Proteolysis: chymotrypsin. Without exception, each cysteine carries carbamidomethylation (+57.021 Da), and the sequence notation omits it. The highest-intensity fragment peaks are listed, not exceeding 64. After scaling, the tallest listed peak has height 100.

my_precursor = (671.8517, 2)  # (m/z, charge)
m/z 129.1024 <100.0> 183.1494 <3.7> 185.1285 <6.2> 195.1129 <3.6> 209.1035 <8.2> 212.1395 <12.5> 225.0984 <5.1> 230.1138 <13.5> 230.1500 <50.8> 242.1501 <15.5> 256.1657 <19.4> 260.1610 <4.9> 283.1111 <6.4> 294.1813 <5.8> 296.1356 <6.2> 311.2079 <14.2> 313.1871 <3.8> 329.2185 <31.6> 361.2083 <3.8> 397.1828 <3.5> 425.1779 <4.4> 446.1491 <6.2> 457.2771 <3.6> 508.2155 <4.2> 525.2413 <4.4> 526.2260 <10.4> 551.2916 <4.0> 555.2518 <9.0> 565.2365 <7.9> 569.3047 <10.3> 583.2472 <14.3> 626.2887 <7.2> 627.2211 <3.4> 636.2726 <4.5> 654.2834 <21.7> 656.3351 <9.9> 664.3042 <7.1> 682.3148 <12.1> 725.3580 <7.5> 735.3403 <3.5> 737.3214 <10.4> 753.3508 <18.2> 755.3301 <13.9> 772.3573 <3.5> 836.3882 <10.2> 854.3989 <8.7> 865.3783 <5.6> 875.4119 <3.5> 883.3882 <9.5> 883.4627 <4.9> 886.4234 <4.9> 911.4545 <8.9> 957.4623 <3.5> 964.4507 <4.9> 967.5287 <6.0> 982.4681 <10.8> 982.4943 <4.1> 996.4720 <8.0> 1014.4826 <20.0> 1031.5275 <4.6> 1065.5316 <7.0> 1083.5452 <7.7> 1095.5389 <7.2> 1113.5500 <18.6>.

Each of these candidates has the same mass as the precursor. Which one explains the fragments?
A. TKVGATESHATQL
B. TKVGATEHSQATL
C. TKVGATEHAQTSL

A.

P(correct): 0.99
Fragment ions: 212.1395 = b2-H2O; 230.1138 = internal-GAT; 230.1500 = b2; 242.1501 = y2-H2O; 260.1610 = y2; 296.1356 = internal-SHA; 311.2079 = b3-H2O; 329.2185 = b3; 361.2083 = y3; 397.1828 = internal-SHAT; 425.1779 = internal-ESHA; 457.2771 = b5; 551.2916 = y5-H2O; 569.3047 = y5; 656.3351 = y6; 883.4627 = a9; 886.4234 = y8; 911.4545 = b9; 957.4623 = y9; 982.4943 = b10; 996.4720 = y10-H2O; 1014.4826 = y10; 1065.5316 = b11-H2O; 1083.5452 = b11; 1095.5389 = y11-H2O; 1113.5500 = y11